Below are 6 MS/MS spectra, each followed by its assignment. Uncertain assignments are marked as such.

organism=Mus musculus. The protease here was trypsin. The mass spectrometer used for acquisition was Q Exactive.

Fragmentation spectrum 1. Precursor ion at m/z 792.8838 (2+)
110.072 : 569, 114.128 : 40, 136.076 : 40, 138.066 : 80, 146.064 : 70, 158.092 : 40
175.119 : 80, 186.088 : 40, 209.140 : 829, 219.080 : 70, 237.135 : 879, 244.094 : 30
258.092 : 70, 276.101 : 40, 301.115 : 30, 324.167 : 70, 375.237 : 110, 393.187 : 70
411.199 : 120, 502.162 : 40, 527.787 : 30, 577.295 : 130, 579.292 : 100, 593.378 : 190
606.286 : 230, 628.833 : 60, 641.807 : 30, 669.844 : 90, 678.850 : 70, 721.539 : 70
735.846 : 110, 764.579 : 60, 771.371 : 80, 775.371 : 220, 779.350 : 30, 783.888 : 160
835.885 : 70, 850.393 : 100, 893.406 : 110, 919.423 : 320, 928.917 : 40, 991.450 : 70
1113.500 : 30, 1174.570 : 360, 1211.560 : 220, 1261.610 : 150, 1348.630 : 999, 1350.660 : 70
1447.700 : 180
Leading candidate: HVSSPNLASDSDLSR (prob. 99%)
Fragment annotation: 110.072: imm(H) | 158.092: y1-NH3 | 175.119: y1 | 209.140: a2 | 237.135: b2 | 324.167: b3 | 375.237: y3 | 393.187: b4-H2O | 411.199: b4 | 577.295: y5 | 779.350: y7 | 783.888: parent-H2O++ | 850.393: y8 | 991.450: b10-NH3 | 1174.570: y11 | 1261.610: y12 | 1348.630: y13 | 1447.700: y14

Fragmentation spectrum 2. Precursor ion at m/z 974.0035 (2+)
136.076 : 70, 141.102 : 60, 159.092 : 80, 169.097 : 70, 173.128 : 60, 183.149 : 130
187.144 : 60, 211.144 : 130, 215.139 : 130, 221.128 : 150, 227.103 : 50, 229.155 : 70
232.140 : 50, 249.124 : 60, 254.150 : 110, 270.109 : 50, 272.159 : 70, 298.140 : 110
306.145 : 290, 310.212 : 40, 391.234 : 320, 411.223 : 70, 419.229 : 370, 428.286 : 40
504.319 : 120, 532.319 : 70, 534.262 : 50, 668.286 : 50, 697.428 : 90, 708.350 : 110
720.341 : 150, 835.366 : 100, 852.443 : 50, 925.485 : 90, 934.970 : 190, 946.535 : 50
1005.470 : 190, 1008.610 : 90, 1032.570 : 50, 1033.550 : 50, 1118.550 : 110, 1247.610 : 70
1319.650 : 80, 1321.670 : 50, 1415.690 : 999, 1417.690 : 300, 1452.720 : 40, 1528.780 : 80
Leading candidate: ITGFLPAEIAVDWTSNGR (prob. 99%)
Fragment annotation: 141.102: PA-CO internal | 159.092: imm(W) | 169.097: PA internal | 183.149: LP-CO internal | 187.144: a2 | 211.144: LP internal | 215.139: b2 | 232.140: y2 | 254.150: b3-H2O | 272.159: b3 | 298.140: PAE internal | 306.145: TGF internal | 391.234: a4 | 411.223: LPAE internal | 419.229: b4 | 504.319: a5 | 532.319: b5 | 534.262: y5 | 708.350: y13++ | 720.341: y6 | 835.366: y7 | 1005.470: y9 | 1118.550: y10 | 1247.610: y11 | 1415.690: y13 | 1528.780: y14

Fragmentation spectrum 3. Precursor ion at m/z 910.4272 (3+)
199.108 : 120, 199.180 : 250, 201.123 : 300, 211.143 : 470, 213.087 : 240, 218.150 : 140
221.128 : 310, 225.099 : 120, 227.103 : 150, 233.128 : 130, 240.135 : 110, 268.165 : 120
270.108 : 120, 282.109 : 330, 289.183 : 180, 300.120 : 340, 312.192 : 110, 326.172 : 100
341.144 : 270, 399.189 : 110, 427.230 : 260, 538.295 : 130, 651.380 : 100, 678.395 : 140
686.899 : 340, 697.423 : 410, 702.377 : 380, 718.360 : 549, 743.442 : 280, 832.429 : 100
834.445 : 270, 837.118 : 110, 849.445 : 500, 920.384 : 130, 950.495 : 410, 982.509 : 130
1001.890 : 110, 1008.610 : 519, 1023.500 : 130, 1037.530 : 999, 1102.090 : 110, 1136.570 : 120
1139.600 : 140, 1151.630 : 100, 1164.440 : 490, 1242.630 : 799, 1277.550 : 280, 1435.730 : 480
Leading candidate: VMDESM[Oxidation]NLEDIPDSVSTFANEVAAK selected as M+1 (prob. 45%); VM[Oxidation]DESMNLEDIPDSVSTFANEVAAK selected as M+1 (prob. 35%); VMDESMNLEDIP[Oxidation]DSVSTFANEVAAK selected as M+1 (prob. 5%)
The site of the modification is ambiguous.
Fragment annotation (top candidate): 201.123: y2-NH3 | 218.150: y2 | 282.109: PDS-H2O internal | 289.183: y3 | 300.120: PDS internal | 326.172: DIP internal | 399.189: PDSV internal | 702.377: y7 | 718.360: y14++ | 832.429: y8-NH3 | 849.445: y8 | 950.495: y9 | 1037.530: y10 | 1435.730: y14

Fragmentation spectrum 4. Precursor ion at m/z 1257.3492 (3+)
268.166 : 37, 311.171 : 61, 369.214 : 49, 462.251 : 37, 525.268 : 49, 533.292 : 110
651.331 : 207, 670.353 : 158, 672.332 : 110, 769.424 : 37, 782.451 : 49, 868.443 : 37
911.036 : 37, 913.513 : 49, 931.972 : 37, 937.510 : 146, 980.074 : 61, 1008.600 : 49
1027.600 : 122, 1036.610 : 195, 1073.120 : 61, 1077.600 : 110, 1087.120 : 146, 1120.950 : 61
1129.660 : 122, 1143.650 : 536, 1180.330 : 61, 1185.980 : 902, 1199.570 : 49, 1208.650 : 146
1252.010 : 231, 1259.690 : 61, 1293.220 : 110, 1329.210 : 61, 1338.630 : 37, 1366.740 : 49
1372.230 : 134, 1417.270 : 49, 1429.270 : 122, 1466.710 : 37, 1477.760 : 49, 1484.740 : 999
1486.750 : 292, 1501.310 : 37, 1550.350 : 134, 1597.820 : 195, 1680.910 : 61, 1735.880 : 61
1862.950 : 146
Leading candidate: VDPVNFKLLSHSLLVTLASHLPSDFTPAVHASLDK selected as M+1 (prob. 90%)
Fragment annotation: 268.166: PAV internal | 311.171: PVN internal | 369.214: TPAV internal | 462.251: y4 | 525.268: b5 | 533.292: y5 | 670.353: y6 | 672.332: b6 | 769.424: y7 | 782.451: b14++ | 913.513: b8 | 937.510: y9 | 1008.600: b9-H2O | 1077.600: b20-H2O++ | 1372.230: y26++ | 1466.710: y14-H2O | 1484.740: y14 | 1550.350: b29++ | 1597.820: y15

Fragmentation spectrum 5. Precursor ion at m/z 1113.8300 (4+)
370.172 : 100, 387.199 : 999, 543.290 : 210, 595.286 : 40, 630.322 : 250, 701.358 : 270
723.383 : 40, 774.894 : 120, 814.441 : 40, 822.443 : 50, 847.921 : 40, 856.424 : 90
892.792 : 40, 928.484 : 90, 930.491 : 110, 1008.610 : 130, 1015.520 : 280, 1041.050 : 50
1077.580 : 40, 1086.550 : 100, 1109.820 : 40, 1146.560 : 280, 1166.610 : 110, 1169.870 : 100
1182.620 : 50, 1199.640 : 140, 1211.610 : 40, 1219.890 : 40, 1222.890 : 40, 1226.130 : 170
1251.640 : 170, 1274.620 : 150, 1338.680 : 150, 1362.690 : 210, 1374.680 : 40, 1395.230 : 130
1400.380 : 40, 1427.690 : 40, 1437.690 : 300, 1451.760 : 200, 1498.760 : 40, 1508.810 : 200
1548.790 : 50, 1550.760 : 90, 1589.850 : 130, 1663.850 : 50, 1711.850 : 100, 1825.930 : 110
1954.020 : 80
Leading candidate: SLLHSNGITYLYWYLQKPGQ[Deamidated]SPQLLLYQMSNLASGVPDR (prob. 25%); SLLHSNGITYLYWYLQKPGQ[Deamidated]SPQLLIYQMSNLASGVPDR (prob. 25%); SLLHSNGITYLYWYLQKPGQSPQLLLYQMSNLASGVPDR selected as M+1 (prob. 15%); SLLHSNGITYLYWYLQKPGQSPQ[Deamidated]LLLYQMSNLASGVPDR (prob. 10%)
Fragment annotation (top candidate): 370.172: y3-NH3 | 387.199: y3 | 543.290: y5 | 630.322: y6 | 701.358: y7 | 774.894: b13++ | 814.441: y8 | 822.443: b8 | 847.921: b14-NH3++ | 856.424: b14++ | 892.792: b23+++ | 928.484: y9 | 930.491: b24+++ | 1015.520: y10 | 1041.050: b17++ | 1086.550: b10 | 1146.560: y11 | 1182.620: b20++ | 1199.640: b11 | 1226.130: b21++ | 1274.620: y12 | 1338.680: b23++ | 1362.690: b12 | 1395.230: b24++ | 1437.690: y13 | 1451.760: b25++ | 1548.790: b13 | 1550.760: y14 | 1589.850: b27++ | 1663.850: y15 | 1711.850: b14

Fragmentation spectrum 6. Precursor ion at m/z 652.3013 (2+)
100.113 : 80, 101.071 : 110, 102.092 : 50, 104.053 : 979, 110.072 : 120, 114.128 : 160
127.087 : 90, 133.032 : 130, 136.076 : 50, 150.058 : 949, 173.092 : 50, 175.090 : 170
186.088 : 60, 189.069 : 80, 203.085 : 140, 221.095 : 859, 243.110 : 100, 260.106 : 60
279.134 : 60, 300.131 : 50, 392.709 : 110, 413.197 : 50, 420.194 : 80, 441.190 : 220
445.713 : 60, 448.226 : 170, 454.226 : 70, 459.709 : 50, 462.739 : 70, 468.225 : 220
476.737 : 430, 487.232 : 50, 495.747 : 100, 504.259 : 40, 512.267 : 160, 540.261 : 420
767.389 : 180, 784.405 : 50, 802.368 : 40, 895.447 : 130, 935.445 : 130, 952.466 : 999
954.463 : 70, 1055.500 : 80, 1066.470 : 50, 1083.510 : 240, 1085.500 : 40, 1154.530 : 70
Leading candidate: AMTHVINQGMAM (prob. 99%)
Fragment annotation: 101.071: imm(Q) | 104.053: imm(M) | 110.072: imm(H) | 150.058: y1 | 175.090: a2 | 186.088: QG internal | 189.069: GM internal | 203.085: b2 | 221.095: y2 | 243.110: NQ internal | 260.106: GMA internal | 300.131: NQG internal | 413.197: a4 | 441.190: b4 | 448.226: b8++ | 468.225: b9-NH3++ | 476.737: b9++ | 512.267: a5 | 540.261: b5 | 767.389: b7 | 895.447: b8 | 935.445: b9-NH3 | 952.466: b9 | 1066.470: b10-NH3 | 1083.510: b10 | 1154.530: b11